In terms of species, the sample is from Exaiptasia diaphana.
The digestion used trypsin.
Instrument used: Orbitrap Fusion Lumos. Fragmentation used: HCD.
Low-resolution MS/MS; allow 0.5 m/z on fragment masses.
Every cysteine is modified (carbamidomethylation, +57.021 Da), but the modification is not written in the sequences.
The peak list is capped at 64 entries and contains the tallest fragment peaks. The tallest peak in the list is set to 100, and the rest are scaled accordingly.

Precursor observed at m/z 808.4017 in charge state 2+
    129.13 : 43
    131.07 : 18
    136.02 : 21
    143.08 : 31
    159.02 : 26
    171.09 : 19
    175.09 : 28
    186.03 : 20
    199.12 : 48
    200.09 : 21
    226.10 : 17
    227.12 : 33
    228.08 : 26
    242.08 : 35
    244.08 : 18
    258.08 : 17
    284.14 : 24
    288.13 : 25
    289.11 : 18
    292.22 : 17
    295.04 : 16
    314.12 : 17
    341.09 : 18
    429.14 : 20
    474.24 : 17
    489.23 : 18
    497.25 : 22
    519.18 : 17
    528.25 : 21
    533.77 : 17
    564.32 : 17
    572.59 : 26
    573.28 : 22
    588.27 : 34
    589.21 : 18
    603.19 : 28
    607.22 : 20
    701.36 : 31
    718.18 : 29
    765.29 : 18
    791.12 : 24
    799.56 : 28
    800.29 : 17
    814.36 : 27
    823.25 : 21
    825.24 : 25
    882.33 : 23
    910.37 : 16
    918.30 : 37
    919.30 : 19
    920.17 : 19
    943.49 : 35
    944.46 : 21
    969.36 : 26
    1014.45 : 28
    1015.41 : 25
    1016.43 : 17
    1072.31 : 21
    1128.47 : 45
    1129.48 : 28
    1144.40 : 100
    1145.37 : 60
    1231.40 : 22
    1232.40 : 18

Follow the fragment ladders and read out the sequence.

At charge 2+, a precursor m/z of 808.4017 gives a neutral mass of 1614.789 Da.

y series (read from the C-terminus; start 19.018, water plus a proton):
y1 175.09: +156.07 = R
y2 289.11: +114.02 = N
y4 489.23: +200.12 = a mass that would fit A + E, or L/I + S, or T + V
y5 603.19: +113.96 = N
y6 718.18: +114.99 = D
y8 918.30: +200.12 = a mass that would fit A + E, or L/I + S, or T + V
y10 1144.40: +226.10 = a mass that would fit E + P, or L/I + L/I
y11 1231.40: +87.00 = S
Going from the last y ion to the whole peptide (MH+): 384.40 = a stretch that the mass alone does not identify

Starting from a proton (1.007), the b series reads from the N-terminus:
b2 227.12: +226.11 = a mass that would fit E + P, or L/I + L/I
b3 284.14: +57.02 = G

The complement of y 1231.40 lies 101.26 from b 284.14: T

These singly charged ions give only part of the sequence: [gap 226.11]GTS[gap 226.10][gap 200.12]DN[gap 200.12]NR.

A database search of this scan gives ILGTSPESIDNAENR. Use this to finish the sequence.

IL accounts for the 226.11 gap (calc. 226.168).
PE accounts for the 226.10 gap (calc. 226.095).
SI accounts for the 200.12 gap (calc. 200.116).
AE accounts for the 200.12 gap (calc. 200.080).
Whole peptide: calculated 1614.785 Da, measured 1614.789.

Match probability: 0.99
Peak assignments: 175.09 (y1 +R); 289.11 (y2 +N); 489.23 (y4 +AE); 603.19 (y5 +N); 718.18 (y6 +D); 918.30 (y8 +SI); 1144.40 (y10 +PE); 1231.40 (y11 +S); 227.12 (b2 +IL); 284.14 (b3 +G); 199.12 (a2); 799.56 (precursor-H2O 2+); 919.30 (y8 isotope); 1145.37 (y10 isotope); 1232.40 (y11 isotope)